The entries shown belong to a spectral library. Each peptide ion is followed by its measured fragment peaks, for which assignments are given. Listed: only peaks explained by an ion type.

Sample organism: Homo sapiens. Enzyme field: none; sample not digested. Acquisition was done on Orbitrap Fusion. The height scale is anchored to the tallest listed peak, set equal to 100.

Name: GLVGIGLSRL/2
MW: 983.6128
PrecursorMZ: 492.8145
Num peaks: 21
86.096 64 imm L/I
132.102 23 y1
143.118 38 a2
171.113 22 b2
228.135 4 int GIG
270.182 11 b3
299.208 3 a4
327.203 12 b4
341.219 3 int GIGL
375.236 8 y3
412.292 9 a5
440.287 16 b5
488.319 8 y4
545.341 87 y5
610.393 3 b7
658.425 17 y6
715.448 100 y7
814.514 43 y8
835.516 7 b9-H2O
853.525 16 b9
984.620 49 precursor
Match confidence: firm